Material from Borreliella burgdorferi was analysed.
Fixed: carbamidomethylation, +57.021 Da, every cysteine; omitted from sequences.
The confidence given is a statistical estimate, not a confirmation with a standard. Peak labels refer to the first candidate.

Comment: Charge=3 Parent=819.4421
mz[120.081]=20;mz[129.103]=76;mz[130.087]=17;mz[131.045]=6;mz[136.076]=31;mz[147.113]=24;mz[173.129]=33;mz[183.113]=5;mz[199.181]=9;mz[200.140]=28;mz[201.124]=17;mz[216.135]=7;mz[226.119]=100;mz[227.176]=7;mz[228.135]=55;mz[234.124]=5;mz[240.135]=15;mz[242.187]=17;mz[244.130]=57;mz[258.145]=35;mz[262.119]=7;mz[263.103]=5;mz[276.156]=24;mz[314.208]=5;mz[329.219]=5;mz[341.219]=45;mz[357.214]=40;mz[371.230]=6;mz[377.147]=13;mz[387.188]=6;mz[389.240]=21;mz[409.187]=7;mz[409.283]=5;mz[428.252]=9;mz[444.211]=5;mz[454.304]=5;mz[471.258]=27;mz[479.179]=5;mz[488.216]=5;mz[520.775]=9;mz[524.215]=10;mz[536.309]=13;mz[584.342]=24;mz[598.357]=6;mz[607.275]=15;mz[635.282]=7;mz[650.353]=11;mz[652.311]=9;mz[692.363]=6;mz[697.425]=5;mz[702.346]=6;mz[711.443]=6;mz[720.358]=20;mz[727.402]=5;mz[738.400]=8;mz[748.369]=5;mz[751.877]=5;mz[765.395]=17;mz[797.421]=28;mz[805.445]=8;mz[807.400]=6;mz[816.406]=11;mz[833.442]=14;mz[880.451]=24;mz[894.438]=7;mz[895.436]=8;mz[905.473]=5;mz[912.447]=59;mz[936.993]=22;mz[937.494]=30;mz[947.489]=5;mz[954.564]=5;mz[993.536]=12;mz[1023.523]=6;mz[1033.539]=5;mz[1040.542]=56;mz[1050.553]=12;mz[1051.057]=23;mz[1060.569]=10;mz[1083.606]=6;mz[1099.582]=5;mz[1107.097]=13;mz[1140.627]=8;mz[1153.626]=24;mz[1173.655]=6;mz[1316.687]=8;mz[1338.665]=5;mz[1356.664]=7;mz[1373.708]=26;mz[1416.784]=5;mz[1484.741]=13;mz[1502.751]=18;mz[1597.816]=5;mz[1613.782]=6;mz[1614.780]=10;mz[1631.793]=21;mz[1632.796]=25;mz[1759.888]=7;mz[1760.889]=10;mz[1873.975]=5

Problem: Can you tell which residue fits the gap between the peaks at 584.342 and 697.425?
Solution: They sit 113.083 apart, and that matches leucine or isoleucine (L/I) (residue mass 113.084).

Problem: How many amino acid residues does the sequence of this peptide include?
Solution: Peptide length = 20 residues.

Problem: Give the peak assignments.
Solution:
m/z 147.113: y1
m/z 276.156: y2
m/z 389.240: y3
m/z 536.309: y4
m/z 650.353: y5
m/z 797.421: y6
m/z 912.447: y7
m/z 1040.542: y8
m/z 520.775: y8(2+)
m/z 1153.626: y9
m/z 1316.687: y10
m/z 1373.708: y11
m/z 1502.751: y12
m/z 751.877: y12(2+)
m/z 1631.793: y13
m/z 816.406: y13(2+)
m/z 1759.888: y14
m/z 880.451: y14(2+)
m/z 936.993: y15(2+)
m/z 993.536: y16(2+)
m/z 1051.057: y17(2+)
m/z 584.342: b5
m/z 697.425: b6
m/z 954.564: b8
m/z 1083.606: b9
m/z 1140.627: b10
m/z 1416.784: b12
m/z 129.103: y1-18
m/z 130.087: y1-17
m/z 258.145: y2-18
m/z 371.230: y3-18
m/z 894.438: y7-18
m/z 895.436: y7-17
m/z 1023.523: y8-17
m/z 1356.664: y11-17
m/z 1484.741: y12-18
m/z 1613.782: y13-18
m/z 1614.780: y13-17
m/z 807.400: y13-18(2+)
m/z 199.181: internal-IL-28
m/z 216.135: internal-KD-28
m/z 227.176: internal-IL
m/z 234.124: internal-FN-28
m/z 242.187: internal-LK
m/z 244.130: internal-KD
m/z 262.119: internal-FN
m/z 263.103: internal-DF
m/z 357.214: internal-IKD
m/z 377.147: internal-DFN
m/z 387.188: internal-KEE
m/z 409.187: internal-FNF
m/z 444.211: internal-KEEG
m/z 479.179: internal-EEGY
m/z 524.215: internal-DFNF
m/z 120.081: Imm-F
m/z 136.076: Imm-Y
m/z 937.494: y15(2+) M+1
m/z 1632.796: y13 M+1
m/z 1760.889: y14 M+1

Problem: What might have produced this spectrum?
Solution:
1) [Acetyl]-SILN[Deamidated]ILKEEGYIKDFNFLEK (0.90)

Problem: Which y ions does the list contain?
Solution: y1, y2, y3, y4, y5, y6, y7, y8, y9, y10, y11, y12, y13, y14, y15, y16 and y17.

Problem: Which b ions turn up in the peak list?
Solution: b5, b6, b8, b9, b10 and b12.